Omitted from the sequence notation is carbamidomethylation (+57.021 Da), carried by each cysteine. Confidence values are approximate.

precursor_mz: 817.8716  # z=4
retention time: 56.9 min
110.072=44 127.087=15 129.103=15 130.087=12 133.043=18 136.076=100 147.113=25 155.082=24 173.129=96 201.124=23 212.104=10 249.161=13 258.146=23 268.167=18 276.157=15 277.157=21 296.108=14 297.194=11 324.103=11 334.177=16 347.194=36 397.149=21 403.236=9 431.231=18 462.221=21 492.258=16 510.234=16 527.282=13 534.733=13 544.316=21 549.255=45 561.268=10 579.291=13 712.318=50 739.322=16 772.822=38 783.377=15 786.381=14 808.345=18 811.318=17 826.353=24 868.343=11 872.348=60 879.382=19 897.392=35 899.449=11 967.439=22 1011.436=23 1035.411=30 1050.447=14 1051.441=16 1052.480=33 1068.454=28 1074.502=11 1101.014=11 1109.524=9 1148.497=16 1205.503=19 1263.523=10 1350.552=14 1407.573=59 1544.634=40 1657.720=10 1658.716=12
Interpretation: SLGPHSCSANGPGLYLIHGSDLYCYSDAEK
Probability correct: 0.99
Elemental formula: C141H210N38O48S2 | Theoretical neutral mass: 3267.4601 Da | Error: -0.9 ppm | Share of listed intensity explained: 88% | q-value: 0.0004 | Protein match: Hemopexin (HPX, A0A6J2C3G1) | Protein's organism: Zalophus californianus | Precursor neutral mass: 3267.457 Da | Order taken from the database: S1-L2, P4-H5, P12-L14, Y15-L16
Marked peaks:
y1 147.113
y2 276.157
y3 347.194
y4 462.221
y5 549.255
y6 712.318
y7 872.348
y8 1035.411
y9 1148.497
y10 1263.523
y11 1350.552
y12 1407.573
y13 1544.634
y13^2 772.822
y14 1657.720
y16^2 967.439
y19^2 1101.014
b2 201.124
b3 258.146
b5 492.258
b6 579.291
b7 739.322
b8 826.353
b9 897.392
b10 1011.436
b11 1068.454
b11^2 534.733
y1-18 129.103
y1-17 130.087
b8-18 808.345
b9-18 879.382
b11-18 1050.447
b13-17 1205.503
a2 173.129
internal GP-28 127.087
internal GP 155.082
internal GPG 212.104
internal LY-28 249.161
internal LGP 268.167
internal LY 277.157
internal YC-28 296.108
internal YC 324.103
internal GLY 334.177
internal HGSD 397.149
internal PGLY 431.231
internal PGLYL 544.316
Imm-H 110.072
Imm-C(cam) 133.043
Imm-Y 136.076
b11-18 M+1 1051.441
y14 M+1 1658.716

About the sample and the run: Sample organism: Zalophus californianus. Proteins were digested with trypsin. The data come from Orbitrap Fusion Lumos.